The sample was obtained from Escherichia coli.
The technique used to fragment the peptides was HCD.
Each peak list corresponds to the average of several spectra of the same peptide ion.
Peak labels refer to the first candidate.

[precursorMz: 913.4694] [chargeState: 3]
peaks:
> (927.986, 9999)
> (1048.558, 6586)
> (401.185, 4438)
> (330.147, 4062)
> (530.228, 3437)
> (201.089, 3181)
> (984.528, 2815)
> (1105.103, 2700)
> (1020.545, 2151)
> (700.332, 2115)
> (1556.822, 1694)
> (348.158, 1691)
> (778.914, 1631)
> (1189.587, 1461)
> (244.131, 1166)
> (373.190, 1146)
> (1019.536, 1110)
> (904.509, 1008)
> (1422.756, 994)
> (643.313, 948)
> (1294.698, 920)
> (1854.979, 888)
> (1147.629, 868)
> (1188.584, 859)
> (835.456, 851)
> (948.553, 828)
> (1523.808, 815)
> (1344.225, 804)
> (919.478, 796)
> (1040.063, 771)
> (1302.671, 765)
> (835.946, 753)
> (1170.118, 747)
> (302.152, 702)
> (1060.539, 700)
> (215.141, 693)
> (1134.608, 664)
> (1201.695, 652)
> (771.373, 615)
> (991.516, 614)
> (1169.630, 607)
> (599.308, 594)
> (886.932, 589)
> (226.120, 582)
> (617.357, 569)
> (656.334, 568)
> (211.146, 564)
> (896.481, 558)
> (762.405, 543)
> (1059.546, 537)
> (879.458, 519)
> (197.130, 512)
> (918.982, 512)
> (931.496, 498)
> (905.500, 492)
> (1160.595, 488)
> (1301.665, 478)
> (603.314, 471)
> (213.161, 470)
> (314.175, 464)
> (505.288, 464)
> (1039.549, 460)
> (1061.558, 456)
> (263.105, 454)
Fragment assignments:
m/z 617.36: y5
m/z 904.51: y8 +STV
m/z 1019.54: y9 +D
m/z 1147.63: y10 +K
m/z 1294.70: y11 +F
m/z 1422.76: y13 +GA
m/z 1523.81: y14 +T
m/z 762.41: y14++
m/z 835.95: y15++ +F
m/z 879.46: y16++ +S
m/z 1854.98: y17 +P
m/z 927.99: y17++
m/z 984.53: y18++ +L
m/z 1048.56: y20++ +GA
m/z 1105.10: y21++ +L
m/z 1169.63: y22++ +E
m/z 330.15: b3 +Q(-17.03)AF
m/z 401.19: b4 +A
m/z 530.23: b5 +E
m/z 643.31: b6 +L
m/z 700.33: b7 +G
m/z 771.37: b8 +A
m/z 918.98: y17-H2O++
m/z 919.48: y17-NH3++
m/z 1039.55: y20-H2O++
m/z 302.15: a3
m/z 373.19: a4
m/z 201.09: AE internal
m/z 211.15: LP internal
m/z 244.13: KD internal
m/z 314.18: AEL internal
m/z 348.16: FAE internal
m/z 905.50: y8 13C
m/z 1040.06: y20-H2O++ 13C
m/z 1170.12: y22++ 13C
Putative peptide: Q(-17.03)AFAELGALPSFTGAFKDSTVWAGKR (confidence 0.99)
PTMs: cyclisation to pyroglutamate on Q1 | Molecular formula: C127H188N32O36 | Bonds covered: 16 of 25 | Order taken from the database: Q1-F3, G14-A15, S19-V21, W22-R26